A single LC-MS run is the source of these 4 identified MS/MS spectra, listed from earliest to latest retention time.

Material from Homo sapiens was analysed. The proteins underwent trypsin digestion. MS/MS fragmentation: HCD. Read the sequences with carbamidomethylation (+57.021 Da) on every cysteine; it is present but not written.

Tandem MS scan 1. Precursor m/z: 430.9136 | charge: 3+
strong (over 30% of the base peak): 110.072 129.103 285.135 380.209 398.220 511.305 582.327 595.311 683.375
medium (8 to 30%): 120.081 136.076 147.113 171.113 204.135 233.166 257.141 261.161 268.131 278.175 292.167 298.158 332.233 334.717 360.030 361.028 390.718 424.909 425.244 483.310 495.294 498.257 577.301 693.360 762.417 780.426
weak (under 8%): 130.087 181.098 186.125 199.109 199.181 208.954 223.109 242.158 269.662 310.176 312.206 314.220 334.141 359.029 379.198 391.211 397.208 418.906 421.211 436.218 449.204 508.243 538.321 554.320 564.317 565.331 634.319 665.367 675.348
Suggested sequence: HFLIPTSYKGK
How sure: 99%
Precursor error: +4.5 ppm
Assigned peaks: 147.113 y1, 204.135 y2, 332.233 y3, 495.294 y4, 582.327 y5, 683.375 y6, 780.426 y7, 390.718 y7 2+, 285.135 b2, 398.220 b3, 511.305 b4, 129.103 y1-H2O, 130.087 y1-NH3, 186.125 y2-H2O, 314.220 y3-H2O, 564.317 y5-H2O, 665.367 y6-H2O, 762.417 y7-H2O, 380.209 b3-H2O, 257.141 a2, 483.310 a4, 424.909 prec-H2O 3+, 171.113 internal-PT-CO, 181.098 internal-PT-H2O, 199.109 internal-PT, 233.166 internal-FL-CO, 261.161 internal-FL, 292.167 internal-YK, 379.198 internal-SYK, 436.218 internal-SYKG, 449.204 internal-PTSY, 577.301 internal-PTSYK, 634.319 internal-PTSYKG, 110.072 imm. H, 120.081 imm. F, 136.076 imm. Y, 425.244 prec-H2O 3+ isotope

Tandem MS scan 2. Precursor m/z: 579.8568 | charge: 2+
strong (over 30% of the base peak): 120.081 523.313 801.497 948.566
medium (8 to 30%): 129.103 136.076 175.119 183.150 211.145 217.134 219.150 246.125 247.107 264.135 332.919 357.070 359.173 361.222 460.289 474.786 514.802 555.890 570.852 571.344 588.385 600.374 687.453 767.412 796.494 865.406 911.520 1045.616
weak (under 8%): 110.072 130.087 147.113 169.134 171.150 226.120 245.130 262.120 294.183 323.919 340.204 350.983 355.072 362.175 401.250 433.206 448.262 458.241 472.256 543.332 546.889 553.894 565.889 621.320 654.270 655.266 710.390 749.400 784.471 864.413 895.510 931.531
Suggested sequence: LPFNVKVSVR
How sure: 99%
Precursor error: +6.0 ppm
Assigned peaks: 175.119 y1, 361.222 y3, 460.289 y4, 588.385 y5, 687.453 y6, 801.497 y7, 401.250 y7 2+, 948.566 y8, 474.786 y8 2+, 1045.616 y9, 523.313 y9 2+, 211.145 b2, 472.256 b4, 784.471 y7-NH3, 931.531 y8-NH3, 514.802 y9-NH3 2+, 340.204 b3-H2O, 183.150 a2, 570.852 prec-H2O 2+, 571.344 prec-NH3 2+, 217.134 internal-PF-CO, 245.130 internal-PF, 262.120 internal-FN, 359.173 internal-PFN, 458.241 internal-PFNV, 120.081 imm. F

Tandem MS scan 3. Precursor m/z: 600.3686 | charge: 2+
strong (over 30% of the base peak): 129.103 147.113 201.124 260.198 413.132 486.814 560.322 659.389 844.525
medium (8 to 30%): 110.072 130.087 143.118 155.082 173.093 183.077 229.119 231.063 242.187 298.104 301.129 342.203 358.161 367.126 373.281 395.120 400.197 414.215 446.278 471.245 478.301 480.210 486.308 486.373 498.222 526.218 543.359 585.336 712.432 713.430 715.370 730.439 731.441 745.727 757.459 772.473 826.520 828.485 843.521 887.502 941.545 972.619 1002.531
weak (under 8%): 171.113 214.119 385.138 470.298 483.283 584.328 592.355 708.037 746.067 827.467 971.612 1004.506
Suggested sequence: DIKLEN(+0.98)LIIK
How sure: 99%
Precursor error: +4.5 ppm
Assigned peaks: 147.113 y1, 260.198 y2, 373.281 y3, 486.373 y4, 730.439 y6, 843.521 y7, 971.612 y8, 486.308 y8 2+, 229.119 b2, 470.298 b4, 827.467 b7, 129.103 y1-H2O, 130.087 y1-NH3, 242.187 y2-H2O, 712.432 y6-H2O, 201.124 a2, 342.203 internal-N(+0.98)LI, 358.161 internal-LEN(+0.98), 471.245 internal-LEN(+0.98)L

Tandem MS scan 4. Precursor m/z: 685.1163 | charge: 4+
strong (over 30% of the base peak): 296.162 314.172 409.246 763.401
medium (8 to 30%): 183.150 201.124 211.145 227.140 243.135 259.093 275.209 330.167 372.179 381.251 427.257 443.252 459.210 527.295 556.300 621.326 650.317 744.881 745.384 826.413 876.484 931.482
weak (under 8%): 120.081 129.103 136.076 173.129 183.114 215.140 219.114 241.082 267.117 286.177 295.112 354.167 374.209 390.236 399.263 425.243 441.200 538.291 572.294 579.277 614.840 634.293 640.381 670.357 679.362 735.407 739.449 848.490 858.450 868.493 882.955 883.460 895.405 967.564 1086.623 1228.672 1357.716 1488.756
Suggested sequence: KSYEAALLPLYMEGGFVEVIHDKK
How sure: 99%
Precursor error: +6.0 ppm
Assigned peaks: 275.209 y2, 390.236 y3, 527.295 y4, 640.381 y5, 739.449 y6, 868.493 y7, 967.564 y8, 1228.672 y11, 614.840 y11 2+, 1357.716 y12, 679.362 y12 2+, 1488.756 y13, 744.881 y13 2+, 826.413 y14 2+, 882.955 y15 2+, 931.482 y16 2+, 621.326 y16 3+, 579.277 b5, 650.317 b6, 763.401 b7, 876.484 b8, 1086.623 b10, 129.103 y1-H2O, 670.357 y12-H2O 2+, 745.384 b7-H2O, 735.407 a7, 848.490 a8, 374.209 internal-PLY, 634.293 internal-PLYME, 120.081 imm. F, 136.076 imm. Y, 883.460 y15 2+ isotope